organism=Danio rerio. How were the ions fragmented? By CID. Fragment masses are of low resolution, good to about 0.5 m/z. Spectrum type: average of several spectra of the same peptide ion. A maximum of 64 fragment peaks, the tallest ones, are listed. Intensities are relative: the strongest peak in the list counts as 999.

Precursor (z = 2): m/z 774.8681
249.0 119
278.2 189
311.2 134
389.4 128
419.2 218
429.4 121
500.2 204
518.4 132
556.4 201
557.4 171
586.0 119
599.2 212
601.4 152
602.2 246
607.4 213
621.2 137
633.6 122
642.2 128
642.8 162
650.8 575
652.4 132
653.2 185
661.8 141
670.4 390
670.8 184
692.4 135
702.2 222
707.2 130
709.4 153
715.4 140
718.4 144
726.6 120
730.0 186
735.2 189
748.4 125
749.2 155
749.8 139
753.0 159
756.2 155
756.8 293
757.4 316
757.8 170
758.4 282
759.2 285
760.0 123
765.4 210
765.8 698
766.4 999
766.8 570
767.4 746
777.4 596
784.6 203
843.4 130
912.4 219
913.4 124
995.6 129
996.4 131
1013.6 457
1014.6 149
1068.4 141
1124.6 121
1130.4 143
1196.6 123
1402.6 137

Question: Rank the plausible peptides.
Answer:
1. FTSAETEINHSGQK | 99%

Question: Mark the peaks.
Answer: 249.0 b2, 419.2 y4, 518.4 b5-H2O, 556.4 y5, 607.4 y11++, 650.8 y12++, 652.4 y6-H2O, 670.4 y6, 748.4 b7-H2O, 765.8 p-H2O++, 912.4 y8, 913.4 y8 isotope, 995.6 y9-H2O, 1013.6 y9, 1014.6 y9 isotope, 1124.6 y10-H2O, 1130.4 b10, 1196.6 y11-NH3, 1402.6 b13

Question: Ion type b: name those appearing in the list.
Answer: b2, b10 and b13.

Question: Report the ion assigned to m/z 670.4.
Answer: m/z 670.4 is labelled y6, which refers to the last 6 residues (NHSGQK), charge 1+.